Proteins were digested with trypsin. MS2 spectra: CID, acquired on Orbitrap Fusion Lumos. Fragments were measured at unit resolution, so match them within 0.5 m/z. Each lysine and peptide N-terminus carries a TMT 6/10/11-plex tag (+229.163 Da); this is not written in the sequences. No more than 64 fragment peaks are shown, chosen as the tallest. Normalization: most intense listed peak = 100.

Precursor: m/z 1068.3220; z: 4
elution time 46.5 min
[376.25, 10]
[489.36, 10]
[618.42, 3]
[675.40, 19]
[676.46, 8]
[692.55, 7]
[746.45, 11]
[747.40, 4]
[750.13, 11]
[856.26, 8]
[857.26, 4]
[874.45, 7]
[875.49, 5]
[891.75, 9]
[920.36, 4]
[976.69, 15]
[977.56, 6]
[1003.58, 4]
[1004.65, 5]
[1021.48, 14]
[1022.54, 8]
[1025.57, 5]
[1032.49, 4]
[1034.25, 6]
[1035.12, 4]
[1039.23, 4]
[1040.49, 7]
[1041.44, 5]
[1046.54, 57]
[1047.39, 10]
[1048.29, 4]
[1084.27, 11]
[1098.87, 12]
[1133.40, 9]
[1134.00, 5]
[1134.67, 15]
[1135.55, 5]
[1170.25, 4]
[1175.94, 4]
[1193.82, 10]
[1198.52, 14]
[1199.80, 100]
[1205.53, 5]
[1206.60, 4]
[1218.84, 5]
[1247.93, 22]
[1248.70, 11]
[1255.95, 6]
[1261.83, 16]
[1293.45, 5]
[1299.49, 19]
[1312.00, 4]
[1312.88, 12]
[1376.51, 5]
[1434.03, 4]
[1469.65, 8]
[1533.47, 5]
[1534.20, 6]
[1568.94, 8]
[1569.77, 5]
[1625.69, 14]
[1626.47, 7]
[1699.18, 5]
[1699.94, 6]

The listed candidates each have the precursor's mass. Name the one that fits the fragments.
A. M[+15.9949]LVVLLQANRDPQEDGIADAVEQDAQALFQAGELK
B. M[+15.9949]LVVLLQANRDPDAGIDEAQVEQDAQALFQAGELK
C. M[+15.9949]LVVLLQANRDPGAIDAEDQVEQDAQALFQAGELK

(B)
A count of matched b and y ions gives 21 for A, 28 for B and 23 for C.

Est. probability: 99%
Peak labels: 376.25 = y1; 489.36 = y2; 618.42 = y3; 675.40 = y4; 676.46 = y4 13C; 692.55 = b10²⁺; 746.45 = y5; 747.40 = y5 13C; 750.13 = b11²⁺; 856.26 = b13²⁺; 874.45 = y6; 891.75 = b14²⁺; 976.69 = b16²⁺; 1003.58 = y7-H2O; 1004.65 = y7-NH3; 1021.48 = y7; 1022.54 = y7 13C; 1034.25 = b17²⁺; 1098.87 = b18²⁺; 1134.00 = b19²⁺; 1134.67 = y8; 1135.55 = y8 13C; 1198.52 = b20²⁺; 1199.80 = a9; 1247.93 = b21²⁺; 1469.65 = b25²⁺; 1533.47 = b26²⁺; 1568.94 = b27²⁺; 1625.69 = b28²⁺